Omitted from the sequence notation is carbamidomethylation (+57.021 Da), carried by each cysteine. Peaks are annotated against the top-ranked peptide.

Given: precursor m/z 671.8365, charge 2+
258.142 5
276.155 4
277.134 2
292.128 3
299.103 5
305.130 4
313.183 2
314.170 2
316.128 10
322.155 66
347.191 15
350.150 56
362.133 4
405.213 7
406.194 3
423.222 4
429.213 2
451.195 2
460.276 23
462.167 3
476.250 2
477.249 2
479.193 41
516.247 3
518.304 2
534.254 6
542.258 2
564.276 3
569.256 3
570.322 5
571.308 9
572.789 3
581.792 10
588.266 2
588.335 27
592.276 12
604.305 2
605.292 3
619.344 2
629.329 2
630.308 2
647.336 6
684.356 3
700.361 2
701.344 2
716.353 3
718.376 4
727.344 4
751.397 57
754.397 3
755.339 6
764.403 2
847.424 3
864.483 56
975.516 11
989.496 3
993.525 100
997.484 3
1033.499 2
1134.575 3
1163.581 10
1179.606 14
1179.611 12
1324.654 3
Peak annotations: 276.155 y2 +EK, 347.191 y3 +A, 460.276 y4 +L, 588.335 y5 +Q, 751.397 y6 +Y, 864.483 y7 +L, 993.525 y8 +E, 1179.606 y9 +W, 350.150 b2 +YW, 479.193 b3 +E, 592.276 b4 +L, 755.339 b5 +Y, 258.142 y2-H2O, 570.322 y5-H2O, 571.308 y5-NH3, 975.516 y8-H2O, 581.792 y9-NH3^2+, 322.155 a2, 451.195 a3, 727.344 a5, 292.128 int YQ, 314.170 int LAE, 316.128 int WE, 405.213 int LYQ, 406.194 int ELY, 429.213 int WEL, 476.250 int YQLA, 534.254 int ELYQ
Possible identities:
#1 YWELYQLAEK (99%)
Molecular formula: C65H91N13O18 | Precursor error: -1.5 ppm | Matched intensity: 82% | Backbone bonds with an ion: 8 of 9 | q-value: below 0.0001 | From protein: Tryptophan 2,3-dioxygenase (kynA, Q9A4E8) | Protein positions: 197-206 | Taxon: Caulobacter vibrioides

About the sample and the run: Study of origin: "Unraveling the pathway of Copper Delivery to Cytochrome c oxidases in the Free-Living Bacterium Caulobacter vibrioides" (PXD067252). The sample material stems from Caulobacter vibrioides NA1000. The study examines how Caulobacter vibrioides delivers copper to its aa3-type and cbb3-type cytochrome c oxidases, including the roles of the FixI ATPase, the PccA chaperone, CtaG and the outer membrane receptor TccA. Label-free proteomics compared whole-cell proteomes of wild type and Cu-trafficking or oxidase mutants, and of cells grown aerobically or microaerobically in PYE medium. Sample details: strain: NA1000; material: whole cells. enzyme=trypsin. Acquisition was done on timsTOF Pro.